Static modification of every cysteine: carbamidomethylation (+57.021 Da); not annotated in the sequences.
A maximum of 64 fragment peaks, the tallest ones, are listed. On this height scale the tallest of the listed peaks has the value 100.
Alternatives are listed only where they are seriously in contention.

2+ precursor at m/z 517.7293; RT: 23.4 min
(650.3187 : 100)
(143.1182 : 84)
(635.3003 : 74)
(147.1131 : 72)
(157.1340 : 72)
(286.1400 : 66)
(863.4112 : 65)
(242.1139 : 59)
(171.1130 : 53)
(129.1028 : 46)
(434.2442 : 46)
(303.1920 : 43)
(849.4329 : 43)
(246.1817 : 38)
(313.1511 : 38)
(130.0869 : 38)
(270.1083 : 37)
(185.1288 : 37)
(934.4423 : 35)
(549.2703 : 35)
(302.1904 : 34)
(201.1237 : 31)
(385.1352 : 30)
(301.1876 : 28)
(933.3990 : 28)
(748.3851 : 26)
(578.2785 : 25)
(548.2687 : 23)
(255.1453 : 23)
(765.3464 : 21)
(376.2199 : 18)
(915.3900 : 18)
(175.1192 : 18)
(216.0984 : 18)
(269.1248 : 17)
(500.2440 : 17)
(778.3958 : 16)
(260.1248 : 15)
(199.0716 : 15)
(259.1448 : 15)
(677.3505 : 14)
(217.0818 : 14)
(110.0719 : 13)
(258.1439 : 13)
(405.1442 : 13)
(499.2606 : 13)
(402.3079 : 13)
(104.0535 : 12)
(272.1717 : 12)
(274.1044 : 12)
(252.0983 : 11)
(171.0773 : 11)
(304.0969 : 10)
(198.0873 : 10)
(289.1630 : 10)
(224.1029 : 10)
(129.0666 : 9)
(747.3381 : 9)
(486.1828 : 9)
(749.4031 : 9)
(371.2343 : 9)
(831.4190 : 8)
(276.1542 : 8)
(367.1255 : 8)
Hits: {"TN(-17.03)ADTDGMVK": "unlikely, 30%"}
Neutral mass: 1033.444 Da
What each peak is: imm M 104.0535; y1-H2O+ 129.1028; y1-NH3+ 130.0869; y1+ 147.1131; a2+ 171.0773; b2+ 199.0716; a3+ 242.1139; y2+ 246.1817; b3-H2O+ 252.0983; b3+ 270.1083; int(TDG) 274.1044; int(DGM) 304.0969; b4-H2O+ 367.1255; b4+ 385.1352; int(TDGM) 405.1442; y4+ 434.2442; b5+ 486.1828; y5+ 549.2703; y6+ 650.3187; y7-H2O+ 747.3381; y7+ 765.3464; y9-H2O+ 915.3900; y9+ 933.3990

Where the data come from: The sample material stems from Homo sapiens. The sample: run type: pooled QC; method: Q Exactive HF-X, label-free data-dependent acquisition, unfractionated. Peptides were generated by digestion with trypsin. Acquired with HCD fragmentation.